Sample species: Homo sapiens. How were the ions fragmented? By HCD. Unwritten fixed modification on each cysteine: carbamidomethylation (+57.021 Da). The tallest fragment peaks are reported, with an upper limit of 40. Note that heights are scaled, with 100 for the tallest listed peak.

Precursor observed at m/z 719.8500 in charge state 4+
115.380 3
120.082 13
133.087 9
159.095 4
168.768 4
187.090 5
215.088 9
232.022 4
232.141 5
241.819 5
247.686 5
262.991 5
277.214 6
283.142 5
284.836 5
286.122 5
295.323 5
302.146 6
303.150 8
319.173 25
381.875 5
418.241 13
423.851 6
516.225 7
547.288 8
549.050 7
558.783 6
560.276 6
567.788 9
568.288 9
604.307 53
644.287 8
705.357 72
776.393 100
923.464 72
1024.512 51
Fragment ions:
y2 +GR 232.141
y3 +S 319.173
y4 +V 418.241
y5 +E 547.288
y6 +G 604.307
y7 +T 705.357
y8 +A 776.393
y9 +F 923.464
y10 +T 1024.512
y3-NH3 302.146
y11-H2O^2 567.788
imm. F 120.082
y11-H2O^2 M+1 568.288
Candidate: CNPN(deam)GVGPWKLRCLAQTFATGEVSGR
ID confidence: low
Alternative assignments: CN(deam)PNGVGPWKLRCLAQTFATGEVSGR (very low)
The doubt is over which residue is modified.
Measured neutral mass: 2875.371 Da